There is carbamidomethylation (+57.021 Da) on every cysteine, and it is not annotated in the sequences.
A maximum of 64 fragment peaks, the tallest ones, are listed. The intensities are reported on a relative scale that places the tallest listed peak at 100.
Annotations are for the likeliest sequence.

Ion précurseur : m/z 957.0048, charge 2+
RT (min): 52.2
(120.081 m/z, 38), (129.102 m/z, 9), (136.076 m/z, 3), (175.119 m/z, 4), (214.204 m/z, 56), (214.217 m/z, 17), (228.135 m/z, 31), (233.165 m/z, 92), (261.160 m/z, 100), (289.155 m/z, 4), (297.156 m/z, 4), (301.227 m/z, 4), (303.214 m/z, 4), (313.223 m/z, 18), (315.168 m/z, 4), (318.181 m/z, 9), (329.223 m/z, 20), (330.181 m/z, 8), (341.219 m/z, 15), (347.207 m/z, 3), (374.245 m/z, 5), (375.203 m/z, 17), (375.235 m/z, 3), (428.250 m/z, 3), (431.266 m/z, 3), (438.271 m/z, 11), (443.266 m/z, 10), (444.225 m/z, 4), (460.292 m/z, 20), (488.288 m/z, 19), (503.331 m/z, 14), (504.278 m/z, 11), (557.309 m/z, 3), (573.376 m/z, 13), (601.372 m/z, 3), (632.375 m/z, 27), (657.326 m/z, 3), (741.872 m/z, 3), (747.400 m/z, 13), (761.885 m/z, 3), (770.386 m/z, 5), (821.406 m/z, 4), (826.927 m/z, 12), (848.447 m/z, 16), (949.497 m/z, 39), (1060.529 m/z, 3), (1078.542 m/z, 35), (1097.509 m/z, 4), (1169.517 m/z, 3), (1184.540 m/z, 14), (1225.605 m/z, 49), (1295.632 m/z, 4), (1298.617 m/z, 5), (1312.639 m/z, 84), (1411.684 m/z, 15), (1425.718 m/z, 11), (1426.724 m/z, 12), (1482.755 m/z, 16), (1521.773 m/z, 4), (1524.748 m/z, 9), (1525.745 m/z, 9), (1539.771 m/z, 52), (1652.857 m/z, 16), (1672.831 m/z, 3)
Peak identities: 120.08 F immonium; 1411.68 y13+; 1184.54 y10+; 504.28 y4+; 1525.75 y14+ isotope; 1524.75 y14+; 821.41 y7+; 1097.51 y9+; 175.12 y1+; 1521.77 b14-NH3+; 375.24 y3+
Possible peptides:
#1 KLFIGGLSFETTDESLR	85%
Mods: none
Precursor mass error: +0.4 ppm
Bond coverage: 8 of 16
Observed mass: 1911.995 Da
Stretches of unproven order: K1-F3, G5-L7, F9-E10, T11-D13, S15-L16

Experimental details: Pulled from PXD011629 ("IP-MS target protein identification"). The sample: material: SDS-PAGE gel band of immunoprecipitate; treatment: immunoprecipitation with monoclonal antibody; extract: antibody pull-down, in-gel digest. Digestion: trypsin. How were the ions fragmented? By HCD.